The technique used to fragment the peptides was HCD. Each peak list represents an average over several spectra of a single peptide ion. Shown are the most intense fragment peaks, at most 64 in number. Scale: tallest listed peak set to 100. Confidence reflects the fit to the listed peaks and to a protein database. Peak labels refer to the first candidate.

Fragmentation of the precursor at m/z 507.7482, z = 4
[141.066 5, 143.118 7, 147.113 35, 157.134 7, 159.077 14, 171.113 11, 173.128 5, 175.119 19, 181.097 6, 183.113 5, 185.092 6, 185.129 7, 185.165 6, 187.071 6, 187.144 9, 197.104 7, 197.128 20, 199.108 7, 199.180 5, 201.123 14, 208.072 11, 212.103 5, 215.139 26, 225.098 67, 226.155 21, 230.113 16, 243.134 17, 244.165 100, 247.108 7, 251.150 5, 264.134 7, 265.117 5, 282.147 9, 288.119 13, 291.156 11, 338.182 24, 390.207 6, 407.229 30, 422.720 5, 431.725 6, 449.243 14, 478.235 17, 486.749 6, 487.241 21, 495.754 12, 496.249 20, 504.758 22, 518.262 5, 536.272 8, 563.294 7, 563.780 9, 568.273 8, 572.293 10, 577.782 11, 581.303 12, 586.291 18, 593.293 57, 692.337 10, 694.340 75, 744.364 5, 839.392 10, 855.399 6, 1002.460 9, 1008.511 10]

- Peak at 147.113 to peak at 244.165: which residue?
  The residue matching the gap of 97.052 is proline (P), residue mass 97.053.

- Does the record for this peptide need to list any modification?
  No modification to report.

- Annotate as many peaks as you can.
  * 141.066 = int TG-H2O
* 147.113 = y1
* 159.077 = int TG
* 171.113 = int PT-CO
* 181.097 = int PT-H2O
* 187.071 = int GE
* 197.104 = a2
* 199.108 = int PT
* 212.103 = int TQ-H2O
* 225.098 = b2
* 226.155 = y2-H2O
* 230.113 = int TQ
* 244.165 = y2
* 247.108 = int YT-H2O
* 251.150 = int HL
* 265.117 = int YT
* 282.147 = b5-H2O++
* 288.119 = int TGE
* 291.156 = b5++
* 338.182 = b3
* 390.207 = b7++
* 407.229 = y3
* 431.725 = b8-H2O++
* 495.754 = b9-H2O++
* 496.249 = b9-NH3++
* 504.758 = b9++
* 518.262 = y4-H2O
* 536.272 = y4
* 563.294 = b5-H2O
* 577.782 = b10-NH3++
* 581.303 = b5
* 586.291 = b10++
* 593.293 = y5
* 694.340 = y6
* 839.392 = y7-H2O
* 1002.460 = y8-H2O
* 1008.511 = b9

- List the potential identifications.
  SHLKDPTTQYYTGEYPK (99%)

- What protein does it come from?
  Uncharacterized oxidoreductase YghA (yghA, P0AG84), residues 2 to 18.

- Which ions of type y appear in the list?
  y1, y2, y3, y4, y5 and y6.

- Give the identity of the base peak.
  For m/z 244.165, the assignment is y2: the last 2 residues (PK), charge 1+.